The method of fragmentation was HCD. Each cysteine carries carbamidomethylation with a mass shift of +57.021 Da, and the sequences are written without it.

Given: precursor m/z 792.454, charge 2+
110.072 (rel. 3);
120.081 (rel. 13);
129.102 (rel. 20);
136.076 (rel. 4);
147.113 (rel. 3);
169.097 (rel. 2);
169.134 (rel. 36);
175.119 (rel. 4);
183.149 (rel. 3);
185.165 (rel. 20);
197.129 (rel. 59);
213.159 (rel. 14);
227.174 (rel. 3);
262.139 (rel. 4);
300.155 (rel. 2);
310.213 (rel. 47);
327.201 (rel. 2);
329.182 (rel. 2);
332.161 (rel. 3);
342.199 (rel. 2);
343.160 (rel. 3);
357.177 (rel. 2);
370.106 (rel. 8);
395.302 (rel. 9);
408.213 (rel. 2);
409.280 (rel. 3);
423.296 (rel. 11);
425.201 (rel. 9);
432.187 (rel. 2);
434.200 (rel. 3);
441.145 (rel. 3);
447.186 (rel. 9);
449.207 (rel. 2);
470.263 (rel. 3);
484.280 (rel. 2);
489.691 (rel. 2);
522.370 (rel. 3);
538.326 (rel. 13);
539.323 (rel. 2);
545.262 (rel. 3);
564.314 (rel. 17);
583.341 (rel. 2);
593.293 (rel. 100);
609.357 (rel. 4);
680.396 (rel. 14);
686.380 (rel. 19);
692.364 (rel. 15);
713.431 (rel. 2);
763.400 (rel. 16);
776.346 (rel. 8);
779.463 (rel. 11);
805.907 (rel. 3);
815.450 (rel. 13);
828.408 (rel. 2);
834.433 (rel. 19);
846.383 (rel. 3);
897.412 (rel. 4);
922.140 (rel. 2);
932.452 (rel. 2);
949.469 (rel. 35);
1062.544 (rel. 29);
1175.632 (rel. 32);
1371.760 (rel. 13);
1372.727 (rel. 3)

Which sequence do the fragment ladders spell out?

The precursor ion at m/z 792.454 carries charge 2+, so its neutral mass is 1582.893 Da.

With water plus a proton (19.018) as the starting point, the y ladder from the C-terminus reads:
y1 147.113: +128.095 = K
y2 262.139: +115.026 = D
y3 425.201: +163.062 = Y
y5 593.293: +168.092 = a gap, perhaps A + P
y6 692.364: +99.071 = V
y7 763.400: +71.036 = A
y8 834.433: +71.033 = A
y9 949.469: +115.036 = D
y10 1062.544: +113.075 = L/I
y11 1175.632: +113.088 = L/I
y13 1371.760: +196.128 = a gap, perhaps P + V
From the last y ion to the whole peptide (MH+): 212.14 = a gap, perhaps L/I + V

The b ions, taken from the N-terminus, build up from a proton (1.007):
b2 213.159: +212.152 = a gap, perhaps L/I + V
b3 310.213: +97.054 = P
b4 409.280: +99.067 = V
b5 522.370: +113.090 = L/I

Partial sequence: (212.152 Da)PVLLDAAV(168.092 Da)YDK. Read L as L or I.

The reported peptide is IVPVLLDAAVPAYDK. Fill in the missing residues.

IV accounts for the 212.152 gap (calc. 212.152).
PA accounts for the 168.092 gap (calc. 168.090).
Its calculated mass is 1582.897 Da, and the precursor gives 1582.893.

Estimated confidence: confident, 99%
Peak annotations:
y(1)-18: 129.10
Imm-Y: 136.08
y(1): 147.11
int(PA): 169.10
int(VP-28): 169.13
a(2): 185.17
int(VP): 197.13
b(2): 213.16
int(LL): 227.17
y(2): 262.14
int(LDA): 300.16
b(3): 310.21
int(PAY): 332.16
int(LLD): 342.20
int(DAAV): 357.18
b(4): 409.28
int(PVLL): 423.30
y(3): 425.20
int(PAYD): 447.19
b(5): 522.37
int(PVLLD): 538.33
y(5): 593.29
int(PVLLDA): 609.36
y(13)^2: 686.38
y(6): 692.36
y(7): 763.40
y(8): 834.43
y(9): 949.47
y(10): 1062.54
y(11): 1175.63
y(13): 1371.76